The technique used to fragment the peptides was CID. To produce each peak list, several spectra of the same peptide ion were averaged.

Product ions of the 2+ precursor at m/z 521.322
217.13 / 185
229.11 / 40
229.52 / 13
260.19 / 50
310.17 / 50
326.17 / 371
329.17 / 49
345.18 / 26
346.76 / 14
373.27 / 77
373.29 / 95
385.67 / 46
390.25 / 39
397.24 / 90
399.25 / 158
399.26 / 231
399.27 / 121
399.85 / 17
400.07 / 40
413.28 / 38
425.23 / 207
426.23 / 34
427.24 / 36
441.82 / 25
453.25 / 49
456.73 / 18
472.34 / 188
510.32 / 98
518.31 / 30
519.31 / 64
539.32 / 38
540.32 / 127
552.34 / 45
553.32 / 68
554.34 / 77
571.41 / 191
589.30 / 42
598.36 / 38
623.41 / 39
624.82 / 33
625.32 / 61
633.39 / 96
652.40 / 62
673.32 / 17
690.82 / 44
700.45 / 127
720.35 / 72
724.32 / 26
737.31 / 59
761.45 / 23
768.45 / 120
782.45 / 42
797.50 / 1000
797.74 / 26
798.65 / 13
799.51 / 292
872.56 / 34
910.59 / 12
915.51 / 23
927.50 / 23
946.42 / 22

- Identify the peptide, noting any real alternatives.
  {"MLPEVVILK": "near certain, 99%"}

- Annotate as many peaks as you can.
  797.50	y7
326.17	int(PEV)
399.26	y7++
425.23	int(PEVV)
571.41	y5
472.34	y4
217.13	a2
700.45	y6
373.29	y3
260.19	y2
782.45	b7
229.11	int(EV)
390.25	y7-H2O++
910.59	y8

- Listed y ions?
  y2, y3, y4, y5, y6, y7 and y8.